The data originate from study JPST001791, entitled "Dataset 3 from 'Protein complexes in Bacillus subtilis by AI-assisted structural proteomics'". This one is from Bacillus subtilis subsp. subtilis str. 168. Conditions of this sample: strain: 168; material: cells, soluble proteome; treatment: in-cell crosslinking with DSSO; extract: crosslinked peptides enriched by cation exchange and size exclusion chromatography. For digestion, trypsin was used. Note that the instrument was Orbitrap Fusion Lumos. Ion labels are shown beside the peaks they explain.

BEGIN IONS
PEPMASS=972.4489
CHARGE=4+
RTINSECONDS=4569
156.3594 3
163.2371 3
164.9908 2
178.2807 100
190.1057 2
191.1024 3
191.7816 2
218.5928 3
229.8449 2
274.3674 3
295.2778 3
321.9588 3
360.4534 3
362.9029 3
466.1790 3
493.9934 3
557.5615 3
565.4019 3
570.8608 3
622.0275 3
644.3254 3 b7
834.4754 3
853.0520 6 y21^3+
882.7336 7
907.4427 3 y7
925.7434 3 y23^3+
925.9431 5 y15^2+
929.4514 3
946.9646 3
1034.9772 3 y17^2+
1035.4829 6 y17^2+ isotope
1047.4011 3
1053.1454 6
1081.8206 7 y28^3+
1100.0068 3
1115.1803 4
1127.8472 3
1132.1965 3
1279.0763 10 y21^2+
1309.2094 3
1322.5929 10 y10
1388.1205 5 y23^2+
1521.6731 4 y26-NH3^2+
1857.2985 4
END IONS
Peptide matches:
  GLSTADVSPNGIMSPFDESMTSLNLYHDGIDFYHR (toss-up)
Observed mass: 3885.766 Da